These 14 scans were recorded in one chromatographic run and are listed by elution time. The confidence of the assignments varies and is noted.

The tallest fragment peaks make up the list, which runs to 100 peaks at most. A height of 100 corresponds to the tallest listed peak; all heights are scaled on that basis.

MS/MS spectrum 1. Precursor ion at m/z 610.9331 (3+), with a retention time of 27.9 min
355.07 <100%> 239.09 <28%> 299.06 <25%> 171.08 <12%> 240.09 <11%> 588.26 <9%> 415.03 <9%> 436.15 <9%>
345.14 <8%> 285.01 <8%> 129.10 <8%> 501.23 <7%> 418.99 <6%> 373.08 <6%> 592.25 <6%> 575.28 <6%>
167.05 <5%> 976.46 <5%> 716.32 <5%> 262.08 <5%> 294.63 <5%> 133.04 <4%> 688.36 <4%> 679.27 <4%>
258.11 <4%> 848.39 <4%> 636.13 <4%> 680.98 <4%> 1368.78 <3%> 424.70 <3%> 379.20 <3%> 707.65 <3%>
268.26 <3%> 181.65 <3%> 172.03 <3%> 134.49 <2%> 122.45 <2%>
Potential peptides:
1. IKDAM(ox)IC(cam)AGASGVSSC(cam)MG, 0.60
Marked peaks: {"575.28": "b5", "976.46": "b9", "133.04": "imm. C(cam)", "688.36": "b6", "848.39": "b7", "424.70": "b7 2+"}

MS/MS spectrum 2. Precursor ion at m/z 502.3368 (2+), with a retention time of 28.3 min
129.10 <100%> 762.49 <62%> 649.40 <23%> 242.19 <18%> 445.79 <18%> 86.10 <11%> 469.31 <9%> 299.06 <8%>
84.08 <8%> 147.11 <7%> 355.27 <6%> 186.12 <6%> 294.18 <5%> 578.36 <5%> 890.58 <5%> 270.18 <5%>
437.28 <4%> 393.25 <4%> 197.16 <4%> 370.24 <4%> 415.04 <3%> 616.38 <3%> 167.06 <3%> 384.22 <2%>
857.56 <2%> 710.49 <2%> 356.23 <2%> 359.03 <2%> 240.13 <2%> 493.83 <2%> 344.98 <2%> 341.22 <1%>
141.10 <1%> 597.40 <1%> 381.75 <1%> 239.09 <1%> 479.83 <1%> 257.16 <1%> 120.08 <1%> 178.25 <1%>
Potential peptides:
1. LKIAK(cam)VFK, 0.90
Marked peaks: {"129.10": "y1-H2O", "762.49": "y6", "649.40": "y5", "242.19": "b2", "445.79": "y7 2+", "86.10": "imm. L/I", "469.31": "int(IAK(cam)V)", "84.08": "imm. K-NH3", "147.11": "y1", "355.27": "b3", "294.18": "y2", "578.36": "y4", "890.58": "y7", "437.28": "y7-NH3 2+", "393.25": "y3", "370.24": "int(IAK(cam))", "857.56": "b7", "710.49": "b6", "356.23": "int(AK(cam)V)", "493.83": "prec-NH3 2+", "381.75": "y6 2+", "257.16": "int(AK(cam))", "120.08": "imm. F"}

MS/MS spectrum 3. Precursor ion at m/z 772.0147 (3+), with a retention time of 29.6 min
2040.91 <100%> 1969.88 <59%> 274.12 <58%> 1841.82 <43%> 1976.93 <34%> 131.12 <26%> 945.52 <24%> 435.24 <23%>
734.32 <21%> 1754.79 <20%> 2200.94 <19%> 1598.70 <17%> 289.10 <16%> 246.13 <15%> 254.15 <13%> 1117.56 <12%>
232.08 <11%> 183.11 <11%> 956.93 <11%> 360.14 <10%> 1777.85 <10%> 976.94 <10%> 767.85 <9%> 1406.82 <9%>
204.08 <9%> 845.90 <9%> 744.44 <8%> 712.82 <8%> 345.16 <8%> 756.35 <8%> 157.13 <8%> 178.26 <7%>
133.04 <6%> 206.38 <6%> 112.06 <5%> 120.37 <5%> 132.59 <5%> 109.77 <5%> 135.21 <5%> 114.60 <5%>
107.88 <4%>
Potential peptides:
1. IC(cam)AGASGVSSC(cam)M(ox)GDSGGPLVC(cam)KK, 0.99
Marked peaks: {"2040.91": "y21", "1969.88": "y20", "274.12": "b2", "1841.82": "y18", "945.52": "y9", "435.24": "y3", "734.32": "y22 3+", "1754.79": "y17", "2200.94": "y22", "1598.70": "y15", "289.10": "int(C(cam)AG)", "246.13": "a2", "1117.56": "y11", "232.08": "int(C(cam)A)", "956.93": "y19 2+", "360.14": "int(C(cam)AGA)", "976.94": "y20-NH3 2+", "204.08": "int(C(cam)A-CO)", "744.44": "y6", "712.82": "y13 2+", "345.16": "b3", "133.04": "imm. C(cam)"}

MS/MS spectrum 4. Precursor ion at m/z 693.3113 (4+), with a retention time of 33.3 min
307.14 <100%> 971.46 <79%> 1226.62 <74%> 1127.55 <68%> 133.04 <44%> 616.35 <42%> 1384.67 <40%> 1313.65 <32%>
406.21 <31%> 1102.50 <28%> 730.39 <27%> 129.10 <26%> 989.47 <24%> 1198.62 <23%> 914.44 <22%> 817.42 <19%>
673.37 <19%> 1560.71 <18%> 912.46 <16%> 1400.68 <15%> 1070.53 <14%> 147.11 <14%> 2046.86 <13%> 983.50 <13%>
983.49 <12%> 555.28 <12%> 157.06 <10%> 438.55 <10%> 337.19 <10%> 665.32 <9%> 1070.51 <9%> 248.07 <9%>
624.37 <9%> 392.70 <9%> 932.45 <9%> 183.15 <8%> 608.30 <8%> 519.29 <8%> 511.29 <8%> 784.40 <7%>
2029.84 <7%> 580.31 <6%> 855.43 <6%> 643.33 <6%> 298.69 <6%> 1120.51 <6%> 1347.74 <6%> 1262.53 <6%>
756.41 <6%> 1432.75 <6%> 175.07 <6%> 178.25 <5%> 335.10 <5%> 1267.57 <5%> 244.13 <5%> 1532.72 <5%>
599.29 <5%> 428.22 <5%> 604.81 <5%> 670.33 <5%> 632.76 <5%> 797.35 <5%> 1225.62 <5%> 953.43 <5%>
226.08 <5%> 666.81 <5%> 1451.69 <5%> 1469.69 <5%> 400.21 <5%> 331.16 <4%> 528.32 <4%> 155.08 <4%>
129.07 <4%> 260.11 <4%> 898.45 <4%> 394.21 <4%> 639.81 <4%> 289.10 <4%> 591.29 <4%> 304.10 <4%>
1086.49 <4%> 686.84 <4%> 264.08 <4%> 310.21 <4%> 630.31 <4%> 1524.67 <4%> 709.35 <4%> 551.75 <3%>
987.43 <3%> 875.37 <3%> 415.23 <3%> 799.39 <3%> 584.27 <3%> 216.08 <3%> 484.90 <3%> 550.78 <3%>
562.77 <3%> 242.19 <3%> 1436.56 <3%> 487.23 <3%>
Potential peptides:
1. TMLC(cam)AGDARGQKDSC(cam)QGDSGGPLVC(cam)K picked at isotope +2, 0.90
Marked peaks: {"307.14": "y2", "971.46": "y10-H2O", "133.04": "imm. C(cam)", "616.35": "y5", "406.21": "y3", "730.39": "y7", "129.10": "y1-H2O", "989.47": "y10", "914.44": "y9-H2O", "817.42": "y8", "673.37": "y6", "147.11": "y1", "337.19": "y6 2+", "932.45": "y9", "519.29": "y4", "400.21": "y8-H2O 2+", "331.16": "int(KDS)", "310.21": "int(PLV)"}

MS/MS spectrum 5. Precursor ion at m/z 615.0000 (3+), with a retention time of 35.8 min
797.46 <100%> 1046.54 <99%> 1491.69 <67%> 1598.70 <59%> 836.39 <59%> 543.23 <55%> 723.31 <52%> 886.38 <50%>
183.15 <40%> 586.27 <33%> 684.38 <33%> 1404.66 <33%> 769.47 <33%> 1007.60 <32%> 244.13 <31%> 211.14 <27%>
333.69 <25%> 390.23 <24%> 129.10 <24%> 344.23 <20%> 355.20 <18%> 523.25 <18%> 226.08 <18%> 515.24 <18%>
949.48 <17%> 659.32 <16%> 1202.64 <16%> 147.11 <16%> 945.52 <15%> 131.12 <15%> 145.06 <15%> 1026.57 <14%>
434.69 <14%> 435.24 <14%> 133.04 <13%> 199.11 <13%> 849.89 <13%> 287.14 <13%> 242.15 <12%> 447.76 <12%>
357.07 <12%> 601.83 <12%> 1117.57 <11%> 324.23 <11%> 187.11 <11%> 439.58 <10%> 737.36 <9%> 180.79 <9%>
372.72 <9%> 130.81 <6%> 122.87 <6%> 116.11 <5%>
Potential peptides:
1. RLQQASLPLLSNTNC(cam)K, 0.90
Marked peaks: {"797.46": "b7", "1046.54": "y9", "836.39": "y7", "723.31": "y6", "684.38": "b6", "769.47": "a7", "1007.60": "b9", "333.69": "b6-H2O 2+", "390.23": "b7-H2O 2+", "129.10": "y1-H2O", "949.48": "y8", "147.11": "y1", "133.04": "imm. C(cam)", "287.14": "int(QAS)", "447.76": "b8 2+", "324.23": "int(LPL)"}

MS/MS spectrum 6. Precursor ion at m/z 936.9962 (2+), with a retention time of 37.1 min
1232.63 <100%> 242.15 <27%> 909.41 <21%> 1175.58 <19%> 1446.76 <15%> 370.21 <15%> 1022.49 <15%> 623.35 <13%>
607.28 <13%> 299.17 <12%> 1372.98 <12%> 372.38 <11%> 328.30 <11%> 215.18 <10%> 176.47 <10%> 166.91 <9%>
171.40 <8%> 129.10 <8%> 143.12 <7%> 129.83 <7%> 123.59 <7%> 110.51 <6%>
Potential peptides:
1. LQQASLPLLSNTNC(cam)K(cm)K, 0.35
Marked peaks: {"1232.63": "y10", "242.15": "b2", "909.41": "y7", "370.21": "b3", "1022.49": "y8", "623.35": "b6-H2O", "607.28": "y4", "129.10": "y1-H2O"}

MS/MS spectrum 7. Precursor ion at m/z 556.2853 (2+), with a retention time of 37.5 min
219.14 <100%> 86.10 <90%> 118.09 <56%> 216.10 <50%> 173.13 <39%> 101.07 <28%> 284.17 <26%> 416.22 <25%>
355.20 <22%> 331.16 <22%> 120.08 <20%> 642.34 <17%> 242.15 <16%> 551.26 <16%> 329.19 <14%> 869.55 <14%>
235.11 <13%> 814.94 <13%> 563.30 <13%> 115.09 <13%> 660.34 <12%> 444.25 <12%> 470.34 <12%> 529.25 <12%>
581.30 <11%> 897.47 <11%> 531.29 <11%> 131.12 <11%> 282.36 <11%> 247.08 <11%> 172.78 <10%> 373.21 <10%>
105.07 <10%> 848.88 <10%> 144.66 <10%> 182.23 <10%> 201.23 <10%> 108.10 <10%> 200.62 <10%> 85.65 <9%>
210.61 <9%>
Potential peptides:
1. LSTAASFSQTV, 0.99
Marked peaks: {"219.14": "y2", "86.10": "imm. L/I", "118.09": "y1", "216.10": "int(SQ)", "173.13": "a2", "101.07": "imm. Q", "284.17": "b3-H2O", "416.22": "y4-H2O", "355.20": "b4-H2O", "331.16": "int(STAA)", "120.08": "imm. F", "329.19": "y3-H2O", "660.34": "b7-H2O", "444.25": "b5", "581.30": "y5", "373.21": "b4"}

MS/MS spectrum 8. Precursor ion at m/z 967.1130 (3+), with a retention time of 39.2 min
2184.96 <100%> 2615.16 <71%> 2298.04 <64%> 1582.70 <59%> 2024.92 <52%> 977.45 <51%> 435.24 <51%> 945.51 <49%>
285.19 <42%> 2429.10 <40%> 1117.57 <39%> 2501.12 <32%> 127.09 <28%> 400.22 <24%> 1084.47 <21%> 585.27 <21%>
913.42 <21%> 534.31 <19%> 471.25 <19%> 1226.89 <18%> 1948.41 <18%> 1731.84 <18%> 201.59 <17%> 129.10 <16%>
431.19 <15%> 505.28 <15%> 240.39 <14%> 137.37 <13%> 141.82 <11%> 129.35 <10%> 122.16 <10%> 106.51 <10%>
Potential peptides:
1. IK(carb)DAMIC(cam)AGASGVSSC(cam)MGDSGGPLVC(cam)KK, 0.40
Marked peaks: {"2184.96": "y22", "2615.16": "y26", "2298.04": "y23", "1582.70": "y15", "2024.92": "y21", "977.45": "y20 2+", "435.24": "y3", "945.51": "y9", "285.19": "b2", "2429.10": "y24", "1117.57": "y11", "400.22": "b3", "1084.47": "y22-NH3 2+", "585.27": "b5-NH3", "913.42": "y18 2+", "534.31": "y4", "471.25": "b4", "129.10": "y1-H2O"}

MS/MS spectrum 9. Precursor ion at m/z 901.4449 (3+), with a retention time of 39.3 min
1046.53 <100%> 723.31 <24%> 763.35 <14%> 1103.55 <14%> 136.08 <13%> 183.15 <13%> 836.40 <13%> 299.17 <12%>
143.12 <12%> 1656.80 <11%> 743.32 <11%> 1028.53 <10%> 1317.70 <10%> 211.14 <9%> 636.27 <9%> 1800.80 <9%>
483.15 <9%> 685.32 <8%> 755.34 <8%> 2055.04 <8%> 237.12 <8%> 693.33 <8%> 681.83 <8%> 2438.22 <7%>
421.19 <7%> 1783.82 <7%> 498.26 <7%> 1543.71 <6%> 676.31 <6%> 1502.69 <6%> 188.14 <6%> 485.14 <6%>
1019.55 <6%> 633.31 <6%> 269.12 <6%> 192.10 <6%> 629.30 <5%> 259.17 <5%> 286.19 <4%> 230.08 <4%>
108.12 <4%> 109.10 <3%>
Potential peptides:
1. YTN(-nh3)ANTPDRLQQASLPLLSNTNC(cam)K, 0.15
2. YTNAN(-nh3)TPDRLQQASLPLLSNTNC(cam)K, 0.15
Localization is not certain.
Marked peaks under the best match: {"1046.53": "y9", "723.31": "y6", "763.35": "b14-H2O 2+", "136.08": "imm. Y", "183.15": "int(LP-CO)", "836.40": "y7", "1656.80": "b15", "211.14": "int(LP)", "237.12": "a2", "693.33": "b12 2+", "2438.22": "y22", "421.19": "y3", "1543.71": "b14", "629.30": "b11 2+"}

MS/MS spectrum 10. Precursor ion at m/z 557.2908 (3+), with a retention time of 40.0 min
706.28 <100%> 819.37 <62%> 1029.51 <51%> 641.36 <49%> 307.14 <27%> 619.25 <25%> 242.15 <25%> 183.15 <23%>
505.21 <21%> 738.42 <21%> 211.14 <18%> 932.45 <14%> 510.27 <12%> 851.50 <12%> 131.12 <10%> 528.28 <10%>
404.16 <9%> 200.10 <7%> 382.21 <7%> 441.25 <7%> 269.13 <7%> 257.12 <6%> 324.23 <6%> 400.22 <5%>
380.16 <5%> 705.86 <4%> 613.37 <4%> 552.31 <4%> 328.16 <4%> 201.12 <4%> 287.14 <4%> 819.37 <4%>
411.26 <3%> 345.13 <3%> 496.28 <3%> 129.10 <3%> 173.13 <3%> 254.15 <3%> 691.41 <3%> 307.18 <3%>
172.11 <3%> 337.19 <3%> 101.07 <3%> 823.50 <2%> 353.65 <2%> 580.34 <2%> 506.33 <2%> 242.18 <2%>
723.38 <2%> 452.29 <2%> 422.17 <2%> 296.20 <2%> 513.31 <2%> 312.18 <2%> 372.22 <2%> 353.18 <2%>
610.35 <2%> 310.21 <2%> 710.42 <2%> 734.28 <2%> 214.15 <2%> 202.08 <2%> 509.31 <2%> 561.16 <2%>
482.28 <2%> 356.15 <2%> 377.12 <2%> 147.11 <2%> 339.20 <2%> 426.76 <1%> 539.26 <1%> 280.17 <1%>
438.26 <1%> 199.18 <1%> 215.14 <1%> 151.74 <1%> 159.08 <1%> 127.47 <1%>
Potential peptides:
1. LQQASLPLLSNTN(-nh3)C(cam)K, 0.75
Marked peaks: {"706.28": "y6", "819.37": "y7", "1029.51": "y9", "641.36": "b6", "307.14": "y2", "619.25": "y5", "242.15": "b2", "183.15": "int(LP-CO)", "505.21": "y4", "738.42": "b7", "211.14": "int(LP)", "932.45": "y8", "510.27": "b5-H2O", "851.50": "b8", "528.28": "b5", "404.16": "y3", "200.10": "int(QA)", "441.25": "b4", "269.13": "int(QAS-H2O)", "257.12": "int(QQ)", "324.23": "int(LPL)", "400.22": "int(QASL)", "705.86": "y13-H2O 2+", "613.37": "a6", "328.16": "int(QQA)", "201.12": "int(SL)", "287.14": "int(QAS)", "411.26": "int(SLPL)", "345.13": "y6-NH3 2+", "129.10": "y1-H2O", "173.13": "int(SL-CO)", "172.11": "int(QA-CO)", "101.07": "imm. Q", "823.50": "a8", "353.65": "y6 2+", "353.18": "b3-NH3", "710.42": "a7", "214.15": "a2", "202.08": "int(SN)", "147.11": "y1", "159.08": "int(AS)"}

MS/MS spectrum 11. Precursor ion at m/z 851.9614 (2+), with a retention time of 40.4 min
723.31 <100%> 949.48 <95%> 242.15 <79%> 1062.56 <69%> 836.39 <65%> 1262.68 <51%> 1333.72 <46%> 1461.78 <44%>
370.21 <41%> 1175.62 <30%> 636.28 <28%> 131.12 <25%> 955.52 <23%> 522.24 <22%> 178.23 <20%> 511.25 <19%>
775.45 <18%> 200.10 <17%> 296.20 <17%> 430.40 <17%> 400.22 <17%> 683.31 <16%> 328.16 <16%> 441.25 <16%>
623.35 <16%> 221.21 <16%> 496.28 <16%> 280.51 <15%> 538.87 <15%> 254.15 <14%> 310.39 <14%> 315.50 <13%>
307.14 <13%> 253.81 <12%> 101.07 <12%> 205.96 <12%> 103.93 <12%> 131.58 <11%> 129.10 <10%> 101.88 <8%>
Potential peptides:
1. LQQASLLLLSNTNC(cam)K, 0.75
Marked peaks: {"723.31": "y6", "949.48": "y8", "242.15": "b2", "1062.56": "y9", "836.39": "y7", "1262.68": "y11", "1333.72": "y12", "1461.78": "y13", "370.21": "b3", "636.28": "y5", "522.24": "y4", "511.25": "b5-NH3", "200.10": "int(QA)", "400.22": "int(QASL)", "328.16": "int(QQA)", "441.25": "b4", "623.35": "b6-H2O", "307.14": "y2", "101.07": "imm. Q", "129.10": "y1-H2O"}

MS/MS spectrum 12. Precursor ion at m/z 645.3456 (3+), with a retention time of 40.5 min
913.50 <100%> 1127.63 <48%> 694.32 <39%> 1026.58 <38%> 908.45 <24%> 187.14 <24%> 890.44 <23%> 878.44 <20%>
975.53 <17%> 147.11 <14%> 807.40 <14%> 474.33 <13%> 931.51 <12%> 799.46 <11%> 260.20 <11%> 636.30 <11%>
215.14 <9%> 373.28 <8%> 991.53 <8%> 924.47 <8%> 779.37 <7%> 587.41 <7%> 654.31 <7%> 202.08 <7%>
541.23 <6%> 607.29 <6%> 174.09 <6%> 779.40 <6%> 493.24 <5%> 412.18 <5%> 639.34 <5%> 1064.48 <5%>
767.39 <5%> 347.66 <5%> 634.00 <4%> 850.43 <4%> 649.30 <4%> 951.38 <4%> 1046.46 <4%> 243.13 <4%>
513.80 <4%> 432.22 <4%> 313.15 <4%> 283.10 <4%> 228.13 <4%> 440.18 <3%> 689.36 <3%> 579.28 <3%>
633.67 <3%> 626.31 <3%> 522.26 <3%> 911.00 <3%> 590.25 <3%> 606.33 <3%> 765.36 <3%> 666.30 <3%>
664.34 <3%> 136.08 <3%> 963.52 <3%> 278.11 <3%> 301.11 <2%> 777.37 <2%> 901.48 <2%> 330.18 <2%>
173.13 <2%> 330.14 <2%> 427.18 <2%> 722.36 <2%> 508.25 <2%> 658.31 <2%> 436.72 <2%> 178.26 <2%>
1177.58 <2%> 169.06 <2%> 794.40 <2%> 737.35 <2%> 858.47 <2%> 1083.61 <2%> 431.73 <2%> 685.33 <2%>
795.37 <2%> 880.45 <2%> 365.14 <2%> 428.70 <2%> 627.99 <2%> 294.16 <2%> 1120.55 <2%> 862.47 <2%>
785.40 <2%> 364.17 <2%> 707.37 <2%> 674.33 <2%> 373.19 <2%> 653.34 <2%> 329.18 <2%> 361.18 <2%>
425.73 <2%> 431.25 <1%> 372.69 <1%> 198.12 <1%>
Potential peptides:
1. NSKYNSLTINN(-nh3)DITLLK, 0.60
2. NSKYNSLTIN(-nh3)NDITLLK, 0.15
Localization is not certain.
Marked peaks under the best match: {"913.50": "y8", "1127.63": "y10", "694.32": "b6", "1026.58": "y9", "908.45": "b8", "187.14": "y3 2+", "890.44": "b8-H2O", "147.11": "y1", "807.40": "b7", "474.33": "y4", "799.46": "y7", "260.20": "y2", "215.14": "int(LT)", "373.28": "y3", "587.41": "y5", "202.08": "b2", "174.09": "a2", "493.24": "b4", "639.34": "prec-H2O 3+", "347.66": "b6 2+", "513.80": "y9 2+", "313.15": "b3-NH3", "228.13": "int(IN)", "440.18": "int(INN(-nh3)D)", "590.25": "b5-NH3", "136.08": "imm. Y", "278.11": "int(YN)", "330.18": "b3", "427.18": "int(N(-nh3)DIT)", "858.47": "y15-NH3 2+", "880.45": "a8", "365.14": "int(YNS)"}

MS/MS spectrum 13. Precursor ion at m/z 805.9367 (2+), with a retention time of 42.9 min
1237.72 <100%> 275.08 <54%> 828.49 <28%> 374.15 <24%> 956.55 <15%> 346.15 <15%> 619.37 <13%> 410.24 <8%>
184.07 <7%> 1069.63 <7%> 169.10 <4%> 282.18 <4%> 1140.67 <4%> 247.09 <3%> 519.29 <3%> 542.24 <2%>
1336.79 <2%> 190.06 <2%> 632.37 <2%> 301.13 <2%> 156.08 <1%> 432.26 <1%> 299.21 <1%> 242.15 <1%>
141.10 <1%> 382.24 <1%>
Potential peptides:
1. (cam)-C(cam)GVPAIQPVLSGLSR, 0.75
Marked peaks: {"1237.72": "y12", "275.08": "b2", "828.49": "y8", "374.15": "b3", "956.55": "y9", "346.15": "a3", "619.37": "y12 2+", "410.24": "int(PAIQ)", "1069.63": "y10", "169.10": "int(PA)", "282.18": "int(PAI)", "1140.67": "y11", "247.09": "a2", "519.29": "y5", "542.24": "b5", "1336.79": "y13", "190.06": "a1", "632.37": "y6", "432.26": "y4", "242.15": "int(IQ)", "141.10": "int(PA-CO)"}

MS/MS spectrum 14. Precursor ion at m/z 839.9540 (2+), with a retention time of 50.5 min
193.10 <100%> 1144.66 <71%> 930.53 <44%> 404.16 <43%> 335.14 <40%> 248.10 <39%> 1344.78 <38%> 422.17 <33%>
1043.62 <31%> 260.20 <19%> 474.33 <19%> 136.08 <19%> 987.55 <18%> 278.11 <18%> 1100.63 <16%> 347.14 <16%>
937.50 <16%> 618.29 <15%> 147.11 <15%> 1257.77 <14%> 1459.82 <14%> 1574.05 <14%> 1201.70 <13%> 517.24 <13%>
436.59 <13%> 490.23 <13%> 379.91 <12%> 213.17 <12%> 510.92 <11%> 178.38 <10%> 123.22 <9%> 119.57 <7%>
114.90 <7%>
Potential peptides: no peptide assigned

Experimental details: The digest was prepared with trypsin. Fragmentation was done with HCD.